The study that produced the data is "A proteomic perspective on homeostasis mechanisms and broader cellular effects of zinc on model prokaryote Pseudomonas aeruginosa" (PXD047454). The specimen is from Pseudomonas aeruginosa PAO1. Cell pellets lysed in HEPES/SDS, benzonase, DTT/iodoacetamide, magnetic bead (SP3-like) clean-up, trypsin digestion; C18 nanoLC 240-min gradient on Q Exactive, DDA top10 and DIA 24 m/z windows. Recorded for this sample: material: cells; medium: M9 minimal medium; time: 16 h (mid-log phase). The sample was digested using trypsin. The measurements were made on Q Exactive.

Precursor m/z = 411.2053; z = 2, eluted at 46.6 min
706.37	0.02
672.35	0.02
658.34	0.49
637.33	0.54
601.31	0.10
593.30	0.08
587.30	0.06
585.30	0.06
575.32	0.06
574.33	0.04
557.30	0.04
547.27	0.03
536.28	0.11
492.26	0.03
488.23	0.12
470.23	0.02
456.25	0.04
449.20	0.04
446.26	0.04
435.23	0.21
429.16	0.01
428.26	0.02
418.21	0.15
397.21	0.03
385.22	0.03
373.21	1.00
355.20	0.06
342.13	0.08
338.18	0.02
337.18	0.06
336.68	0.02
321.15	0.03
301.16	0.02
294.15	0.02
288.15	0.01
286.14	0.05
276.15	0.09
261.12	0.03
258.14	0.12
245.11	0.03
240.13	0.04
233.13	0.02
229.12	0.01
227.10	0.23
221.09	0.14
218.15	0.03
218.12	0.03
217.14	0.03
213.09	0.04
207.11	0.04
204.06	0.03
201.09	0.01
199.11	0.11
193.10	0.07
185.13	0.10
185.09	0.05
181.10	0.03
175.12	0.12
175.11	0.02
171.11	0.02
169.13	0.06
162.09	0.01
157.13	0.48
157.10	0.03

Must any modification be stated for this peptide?
None to report.

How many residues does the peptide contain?
7 amino acid residues.

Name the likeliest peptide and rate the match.
YGIDPEK
Confidence: high
Other possibilities: none close

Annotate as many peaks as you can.
193.10 is a2, 221.09 is b2, 258.14 is y2-H2O, 276.15 is y2, 286.14 is int GID, 342.13 is int DPE, 355.20 is y3-H2O, 373.21 is y3, 449.20 is b4, 470.23 is y4-H2O, 488.23 is y4, 601.31 is y5, 658.34 is y6

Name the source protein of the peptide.
Pyruvate dehydrogenase E1 component (aceE, Q59637), residues 870 to 876.